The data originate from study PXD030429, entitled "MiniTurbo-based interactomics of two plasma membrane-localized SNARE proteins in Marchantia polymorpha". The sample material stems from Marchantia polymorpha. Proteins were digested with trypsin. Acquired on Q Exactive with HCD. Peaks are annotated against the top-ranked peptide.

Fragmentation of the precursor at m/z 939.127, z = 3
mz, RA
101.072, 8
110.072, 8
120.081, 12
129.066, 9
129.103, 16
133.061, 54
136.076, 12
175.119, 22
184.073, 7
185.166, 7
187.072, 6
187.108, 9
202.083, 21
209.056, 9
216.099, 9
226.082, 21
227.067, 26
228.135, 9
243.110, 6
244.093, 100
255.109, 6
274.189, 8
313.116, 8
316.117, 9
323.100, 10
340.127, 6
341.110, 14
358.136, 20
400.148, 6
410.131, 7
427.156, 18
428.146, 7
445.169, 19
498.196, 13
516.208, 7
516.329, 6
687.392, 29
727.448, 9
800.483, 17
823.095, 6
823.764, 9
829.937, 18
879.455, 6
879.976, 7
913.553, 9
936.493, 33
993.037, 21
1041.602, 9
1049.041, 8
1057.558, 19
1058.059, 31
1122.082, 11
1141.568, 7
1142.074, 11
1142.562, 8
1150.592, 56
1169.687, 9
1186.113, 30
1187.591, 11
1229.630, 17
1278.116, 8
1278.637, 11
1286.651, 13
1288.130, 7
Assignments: 175.12 [y1], 274.19 [y2], 516.33 [y4], 687.39 [y6], 800.48 [y7], 913.55 [y8], 1169.69 [y10], 829.94 [y14(2+)], 936.49 [y16(2+)], 993.04 [y17(2+)], 1057.56 [y18(2+)], 1122.08 [y19(2+)], 1150.59 [y20(2+)], 1186.11 [y21(2+)], 1229.63 [y22(2+)], 1286.65 [y23(2+)], 244.09 [b2], 358.14 [b3], 445.17 [b4], 516.21 [b5], 1049.04 [y18-17(2+)], 1141.57 [y20-18(2+)], 1142.07 [y20-17(2+)], 1278.12 [y23-17(2+)], 226.08 [b2-18], 227.07 [b2-17], 340.13 [b3-18], 341.11 [b3-17], 427.16 [b4-18], 428.15 [b4-17], 498.20 [b5-18], 216.10 [a2], 129.07 [int AG], 184.07 [int NS-18], 187.07 [int GE], 202.08 [int NS], 228.14 [int IN], 243.11 [int QN], 316.12 [int GEE], 101.07 [immonium Q], 1058.06 [y18(2+) iso1]
Ranking: {"DQNSAGEEINVTC(cam)EVQQLLGNNKVR": "99%"}
Modified residues: carbamidomethylation on C13 | Chemical formula: C114H191N37O44S | Calculated monoisotopic mass: 2814.3566 Da | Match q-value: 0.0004 | Source protein: ATP synthase subunit beta, chloroplastic (atpB, P06284)